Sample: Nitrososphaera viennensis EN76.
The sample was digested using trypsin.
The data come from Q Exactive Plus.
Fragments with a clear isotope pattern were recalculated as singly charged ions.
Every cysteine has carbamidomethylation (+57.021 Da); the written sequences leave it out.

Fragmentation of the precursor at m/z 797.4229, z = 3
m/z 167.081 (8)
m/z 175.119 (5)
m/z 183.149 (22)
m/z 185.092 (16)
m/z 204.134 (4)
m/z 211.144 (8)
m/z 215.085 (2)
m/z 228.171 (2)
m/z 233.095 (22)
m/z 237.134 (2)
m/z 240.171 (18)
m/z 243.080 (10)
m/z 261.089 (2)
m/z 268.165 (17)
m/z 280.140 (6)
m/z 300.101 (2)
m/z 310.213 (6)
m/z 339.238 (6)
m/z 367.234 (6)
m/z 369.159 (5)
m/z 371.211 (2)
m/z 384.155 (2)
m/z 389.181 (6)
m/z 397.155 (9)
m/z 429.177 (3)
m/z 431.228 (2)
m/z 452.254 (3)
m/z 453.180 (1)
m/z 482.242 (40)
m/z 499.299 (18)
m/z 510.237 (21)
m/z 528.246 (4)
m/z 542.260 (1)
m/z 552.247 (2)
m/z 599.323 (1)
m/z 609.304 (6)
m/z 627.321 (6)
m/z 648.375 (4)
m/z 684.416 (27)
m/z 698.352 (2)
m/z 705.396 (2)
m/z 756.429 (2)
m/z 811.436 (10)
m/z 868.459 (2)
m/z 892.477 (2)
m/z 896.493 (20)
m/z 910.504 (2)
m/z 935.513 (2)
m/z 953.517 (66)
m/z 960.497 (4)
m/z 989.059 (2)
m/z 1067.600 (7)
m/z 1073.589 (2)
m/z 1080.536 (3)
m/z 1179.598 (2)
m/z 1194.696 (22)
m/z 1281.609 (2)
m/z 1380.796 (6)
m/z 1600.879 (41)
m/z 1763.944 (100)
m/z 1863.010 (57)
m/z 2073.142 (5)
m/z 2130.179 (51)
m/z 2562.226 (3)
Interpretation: EMGPIVYGYSVKIGPDGKPQVR (confident)
Modifications: none
Molecular formula: C108H172N28O31S
Share of listed intensity explained: 76%
Backbone bonds with an ion: 12 of 21
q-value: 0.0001
Taxon: Nitrososphaera viennensis
Observed mass: 2389.247 Da
Residues the ladder does not order: E1-M2, P4-I5, G8-Y9, S10-V11, K12-I13, P15-D16, G17-K18, P19-V21
Annotation: [(175.119, "y1"), (183.149, "internal-PI-CO"), (211.144, "internal-PI"), (228.171, "internal-VK"), (233.095, "a2"), (243.080, "b2-H2O"), (261.089, "b2"), (268.165, "internal-GPI"), (300.101, "b3-H2O"), (310.213, "internal-PIV"), (367.234, "internal-GPIV"), (384.155, "internal-YGY"), (397.155, "b4-H2O"), (499.299, "y4"), (510.237, "b5-H2O"), (528.246, "b5"), (599.323, "a6"), (609.304, "b6-H2O"), (627.321, "b6"), (684.416, "y6"), (896.493, "y8"), (935.513, "y9-H2O"), (953.517, "y9"), (1194.696, "y11"), (1380.796, "y13"), (1600.879, "y15"), (1763.944, "y16"), (1863.010, "y17"), (2073.142, "y19"), (2130.179, "y20")]